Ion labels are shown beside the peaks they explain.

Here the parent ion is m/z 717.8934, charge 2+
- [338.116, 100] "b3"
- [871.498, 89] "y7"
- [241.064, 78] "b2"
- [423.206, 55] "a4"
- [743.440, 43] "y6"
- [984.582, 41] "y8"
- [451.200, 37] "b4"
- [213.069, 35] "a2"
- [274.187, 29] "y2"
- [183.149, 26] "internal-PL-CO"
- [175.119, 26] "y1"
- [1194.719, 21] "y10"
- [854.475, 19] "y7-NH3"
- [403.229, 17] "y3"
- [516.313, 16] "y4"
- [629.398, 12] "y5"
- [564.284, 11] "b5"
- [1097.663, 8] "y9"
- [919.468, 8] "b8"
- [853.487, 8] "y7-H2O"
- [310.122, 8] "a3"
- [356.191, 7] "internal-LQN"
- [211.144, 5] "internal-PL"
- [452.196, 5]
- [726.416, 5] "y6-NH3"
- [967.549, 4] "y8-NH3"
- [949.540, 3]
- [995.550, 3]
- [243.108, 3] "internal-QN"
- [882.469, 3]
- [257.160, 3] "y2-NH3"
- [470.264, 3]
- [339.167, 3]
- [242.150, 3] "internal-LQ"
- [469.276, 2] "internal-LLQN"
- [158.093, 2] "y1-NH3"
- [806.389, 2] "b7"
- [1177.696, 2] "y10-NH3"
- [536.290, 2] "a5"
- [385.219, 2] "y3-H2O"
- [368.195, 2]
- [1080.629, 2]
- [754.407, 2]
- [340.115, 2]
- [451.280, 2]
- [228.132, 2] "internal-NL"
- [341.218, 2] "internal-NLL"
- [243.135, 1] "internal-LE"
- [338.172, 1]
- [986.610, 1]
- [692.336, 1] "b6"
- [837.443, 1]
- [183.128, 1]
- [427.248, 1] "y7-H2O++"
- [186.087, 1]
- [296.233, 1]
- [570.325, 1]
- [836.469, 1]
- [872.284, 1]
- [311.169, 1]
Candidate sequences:
- C[Pyro-carbamidomethyl]PPLLQNLLEVR: fair, 75%
Neutral mass: 1433.772 Da

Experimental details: Origin (species): Cupriavidus metallidurans CH34. Conditions of this sample: medium: Tris-buffered mineral salt medium with sodium gluconate. The sample was digested using trypsin. Instrument: Orbitrap Exploris 480 (fragmentation by HCD).